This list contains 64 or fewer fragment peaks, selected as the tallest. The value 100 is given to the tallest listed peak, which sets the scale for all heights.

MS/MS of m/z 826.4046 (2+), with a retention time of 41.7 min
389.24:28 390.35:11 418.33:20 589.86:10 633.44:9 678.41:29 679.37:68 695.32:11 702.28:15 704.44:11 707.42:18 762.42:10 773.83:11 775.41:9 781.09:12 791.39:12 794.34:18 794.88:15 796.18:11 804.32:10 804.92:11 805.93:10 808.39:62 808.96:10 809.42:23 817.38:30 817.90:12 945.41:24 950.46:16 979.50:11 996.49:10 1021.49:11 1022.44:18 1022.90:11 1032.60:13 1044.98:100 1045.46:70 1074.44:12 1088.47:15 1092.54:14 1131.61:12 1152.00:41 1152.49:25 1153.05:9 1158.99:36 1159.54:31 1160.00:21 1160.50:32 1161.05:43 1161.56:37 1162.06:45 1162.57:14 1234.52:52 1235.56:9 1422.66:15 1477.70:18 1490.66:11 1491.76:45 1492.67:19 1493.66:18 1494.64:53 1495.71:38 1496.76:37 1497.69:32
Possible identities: {"(tmtpro)-IC(cam)EGGEAAGQAER": 0.99}
PTMs: a TMTpro tag on the N-terminus and carbamidomethylation on C2; Explained intensity: 21%; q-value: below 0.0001; Species: Streptomyces formicae; Measured neutral mass: 1650.795 Da
Fragment ions: y7 (702.28), y10 (945.41), y11 (1074.44), y12 (1234.52), b1 (418.33), b3 (707.42), b6 (950.46), b7 (1021.49), b8 (1092.54), b12 (1477.70), b9-18 (1131.61), a3 (679.37), parent-18^2 (817.38), y12 iso1 (1235.56)

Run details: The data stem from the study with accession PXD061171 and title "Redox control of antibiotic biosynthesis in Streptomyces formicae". The analysed material came from Streptomyces formicae. The sample: material: whole-cell biomass; medium: SFM agar; time: 5 days growth. Digestion enzyme: trypsin. Instrument used: Orbitrap Eclipse. Fragmentation used: CID. Fragment masses are of low resolution, good to about 0.5 m/z.